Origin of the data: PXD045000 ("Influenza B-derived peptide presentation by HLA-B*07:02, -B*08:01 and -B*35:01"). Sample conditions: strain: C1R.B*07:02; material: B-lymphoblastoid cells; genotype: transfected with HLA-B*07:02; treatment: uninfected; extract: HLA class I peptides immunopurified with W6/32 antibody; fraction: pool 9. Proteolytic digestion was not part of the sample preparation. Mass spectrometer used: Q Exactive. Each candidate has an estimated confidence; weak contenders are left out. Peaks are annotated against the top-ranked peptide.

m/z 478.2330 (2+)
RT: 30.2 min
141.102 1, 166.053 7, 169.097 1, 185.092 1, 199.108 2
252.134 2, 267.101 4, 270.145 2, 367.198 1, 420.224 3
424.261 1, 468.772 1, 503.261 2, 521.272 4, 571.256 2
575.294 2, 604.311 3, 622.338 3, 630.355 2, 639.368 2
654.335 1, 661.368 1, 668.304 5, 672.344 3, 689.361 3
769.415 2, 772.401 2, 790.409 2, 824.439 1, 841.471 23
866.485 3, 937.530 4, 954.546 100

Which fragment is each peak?
166.053 y1+ +M[+15.9949] | 267.101 y2+ +T | 199.108 b2+ +TP | 270.145 b3+ +A | 367.198 b4+ +P | 521.272 b6+ +PG | 689.361 b8+ +PA | 790.409 b9+ +T | 571.256 y6-H2O+ | 668.304 y7-H2O+ | 252.134 b3-H2O+ | 503.261 b6-H2O+ | 772.401 b9-H2O+ | 661.368 a8+

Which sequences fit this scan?
TPAPPGPATM[+15.9949]
Confidence: 0.99

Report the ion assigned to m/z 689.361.
The identity of the m/z 689.361 peak is b8+: the first 8 residues (TPAPPGPA), charge 1+.

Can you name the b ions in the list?
b2, b3, b4, b6, b8 and b9.

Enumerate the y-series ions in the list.
y1 and y2.

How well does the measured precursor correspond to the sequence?
Taking 478.2313 as the calculated m/z, the error equals +3.5 ppm.